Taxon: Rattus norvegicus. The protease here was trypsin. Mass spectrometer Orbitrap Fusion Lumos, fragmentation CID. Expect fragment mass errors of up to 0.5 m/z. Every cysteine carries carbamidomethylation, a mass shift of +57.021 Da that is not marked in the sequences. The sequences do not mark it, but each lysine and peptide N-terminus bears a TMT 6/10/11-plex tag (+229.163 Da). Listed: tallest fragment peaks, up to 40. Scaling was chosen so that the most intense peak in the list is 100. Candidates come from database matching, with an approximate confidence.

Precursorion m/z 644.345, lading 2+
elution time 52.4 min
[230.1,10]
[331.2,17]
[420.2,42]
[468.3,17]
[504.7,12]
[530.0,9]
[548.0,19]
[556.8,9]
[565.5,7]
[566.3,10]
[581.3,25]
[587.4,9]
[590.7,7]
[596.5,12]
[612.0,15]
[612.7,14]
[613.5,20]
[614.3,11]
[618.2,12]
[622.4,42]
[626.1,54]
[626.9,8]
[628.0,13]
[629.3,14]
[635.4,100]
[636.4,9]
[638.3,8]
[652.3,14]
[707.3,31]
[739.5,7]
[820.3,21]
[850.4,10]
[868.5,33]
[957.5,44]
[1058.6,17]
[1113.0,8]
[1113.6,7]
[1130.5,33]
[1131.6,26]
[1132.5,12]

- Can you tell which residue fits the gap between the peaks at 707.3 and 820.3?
  That is a gap of 113.0, so it matches leucine or isoleucine (L/I) (residue mass 113.1).

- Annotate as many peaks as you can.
  420.2	y4
707.3	y7
820.3	y8
957.5	y9
331.2	b1
468.3	b2
581.3	b3
652.3	b4
739.5	b5
868.5	b6
1113.6	b9
618.2	y6-H2O
850.4	b6-H2O
635.4	precursor-H2O^2+

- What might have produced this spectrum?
  THLASEGTSR
Chance of being right: 0.99
Also possible: none found

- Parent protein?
  Alcohol dehydrogenase 6 (Adh6, Q5XI95), residues 121 to 130.

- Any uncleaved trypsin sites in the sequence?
  There are none.